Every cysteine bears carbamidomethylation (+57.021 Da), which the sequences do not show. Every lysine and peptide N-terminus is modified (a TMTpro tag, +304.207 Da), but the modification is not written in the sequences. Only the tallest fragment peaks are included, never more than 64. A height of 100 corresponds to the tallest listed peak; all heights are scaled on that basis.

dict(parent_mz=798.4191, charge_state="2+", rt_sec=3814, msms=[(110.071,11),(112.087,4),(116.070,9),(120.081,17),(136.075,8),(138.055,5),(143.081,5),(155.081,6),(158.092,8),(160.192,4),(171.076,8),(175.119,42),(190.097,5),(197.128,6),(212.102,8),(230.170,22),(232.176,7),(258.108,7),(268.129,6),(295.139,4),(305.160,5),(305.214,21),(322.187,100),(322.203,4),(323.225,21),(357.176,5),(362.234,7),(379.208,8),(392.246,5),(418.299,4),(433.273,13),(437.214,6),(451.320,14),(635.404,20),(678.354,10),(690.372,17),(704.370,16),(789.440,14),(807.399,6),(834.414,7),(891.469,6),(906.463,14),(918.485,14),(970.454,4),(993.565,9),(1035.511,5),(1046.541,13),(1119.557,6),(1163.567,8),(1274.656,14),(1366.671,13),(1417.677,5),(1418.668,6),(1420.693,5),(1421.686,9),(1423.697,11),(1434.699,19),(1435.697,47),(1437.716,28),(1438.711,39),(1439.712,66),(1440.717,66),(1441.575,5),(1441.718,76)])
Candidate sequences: {"QQEVEQLDFR": "99%"}
Modifications: only the fixed ones
Formula: C63[13C]7H111N17[15N]2O23
Theoretical neutral mass: 1594.8276 Da
Precursor mass error: -2.5 ppm
Share of listed intensity explained: 34%
Bonds covered: 9 of 9
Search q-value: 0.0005
Protein match: Myosin light chain kinase, smooth muscle (MYLK, Q15746)
Ions assigned:
322.187  y2
175.119  y1
305.214  whole tag
690.372  b3
120.081  imm F
789.440  b4
906.463  y7
918.485  b5
1274.656  b8
433.273  b1
1046.541  b6
678.354  y5
158.092  y1-NH3
1163.567  y9
437.214  y3
807.399  y6
1035.511  y8
357.176  internal QEV
305.160  y2-NH3
112.087  imm R-NH3

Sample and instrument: Source species: Homo sapiens. Enzyme: trypsin. The peptide ions were fragmented by HCD; the mass spectrometer was Orbitrap Exploris 480.